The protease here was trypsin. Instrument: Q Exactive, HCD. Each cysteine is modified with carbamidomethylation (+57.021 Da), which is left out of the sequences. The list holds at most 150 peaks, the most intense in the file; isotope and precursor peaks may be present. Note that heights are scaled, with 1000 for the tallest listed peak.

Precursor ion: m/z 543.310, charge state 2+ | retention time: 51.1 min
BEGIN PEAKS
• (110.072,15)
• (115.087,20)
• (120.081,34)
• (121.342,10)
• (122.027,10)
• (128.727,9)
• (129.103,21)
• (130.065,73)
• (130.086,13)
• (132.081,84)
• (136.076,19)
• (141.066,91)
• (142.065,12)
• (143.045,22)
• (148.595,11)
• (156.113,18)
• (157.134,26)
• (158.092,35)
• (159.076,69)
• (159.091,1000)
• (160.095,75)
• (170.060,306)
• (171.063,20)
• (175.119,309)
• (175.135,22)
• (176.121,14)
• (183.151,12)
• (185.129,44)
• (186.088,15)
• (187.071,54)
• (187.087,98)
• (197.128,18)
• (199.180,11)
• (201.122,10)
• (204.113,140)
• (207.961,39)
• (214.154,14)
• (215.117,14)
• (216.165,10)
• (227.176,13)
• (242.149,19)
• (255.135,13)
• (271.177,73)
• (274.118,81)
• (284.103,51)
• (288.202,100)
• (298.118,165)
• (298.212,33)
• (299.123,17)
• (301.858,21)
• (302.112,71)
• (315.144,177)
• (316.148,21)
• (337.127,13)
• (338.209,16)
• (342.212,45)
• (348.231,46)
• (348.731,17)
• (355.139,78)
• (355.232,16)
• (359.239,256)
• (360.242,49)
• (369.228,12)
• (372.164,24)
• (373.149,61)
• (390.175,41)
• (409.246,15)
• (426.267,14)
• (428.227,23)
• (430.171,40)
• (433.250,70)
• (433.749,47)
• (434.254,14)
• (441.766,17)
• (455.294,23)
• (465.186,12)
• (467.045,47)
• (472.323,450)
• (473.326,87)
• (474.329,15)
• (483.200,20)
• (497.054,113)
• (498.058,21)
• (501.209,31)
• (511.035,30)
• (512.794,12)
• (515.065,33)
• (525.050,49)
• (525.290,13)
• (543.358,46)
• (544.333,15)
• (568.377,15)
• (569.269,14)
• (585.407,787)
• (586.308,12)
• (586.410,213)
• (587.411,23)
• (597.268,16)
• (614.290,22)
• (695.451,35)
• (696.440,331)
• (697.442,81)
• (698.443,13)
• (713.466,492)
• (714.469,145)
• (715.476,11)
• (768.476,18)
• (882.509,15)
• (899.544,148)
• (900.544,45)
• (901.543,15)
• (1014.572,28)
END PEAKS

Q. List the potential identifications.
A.
* ADWQLLAIR, 99%

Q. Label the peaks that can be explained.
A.
159.091  immonium W
585.407  y5
713.466  y6
472.323  y4
696.440  y6-17
175.119  y1
359.239  y3
586.410  y5 M+1
315.144  WQ internal
899.544  y7
714.469  y6 M+1
288.202  y2
473.326  y4 M+1
697.442  y6-17 M+1
274.118  DW-28 internal
355.139  b3-18
160.095  immonium W M+1
271.177  y2-17
302.112  DW internal
159.076  a2
373.149  b3
187.071  b2
360.242  y3 M+1
342.212  y3-17
900.544  y7 M+1
185.129  LA internal
430.171  DWQ internal
158.092  y1-17
298.212  LLA internal
501.209  b4
1014.572  y8
157.134  LA-28 internal
428.227  WQL internal
587.411  y5 M+2
455.294  y4-17
614.290  b5
316.148  WQ internal M+1
483.200  b4-18
242.149  QL internal
441.766  y7-17^2+
597.268  b5-17
355.232  QLL internal
901.543  y7 M+2
568.377  y5-17
474.329  y4 M+2
176.121  y1 M+1
426.267  QLLA internal
214.154  QL-28 internal
698.443  y6-17 M+2
227.176  LL internal
715.476  y6 M+2
199.180  LL-28 internal

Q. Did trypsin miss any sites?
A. None present.

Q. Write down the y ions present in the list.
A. y1, y2, y3, y4, y5, y6, y7 and y8.

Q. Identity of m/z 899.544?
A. The identity of the m/z 899.544 peak is y7: the last 7 residues (WQLLAIR), charge 1+.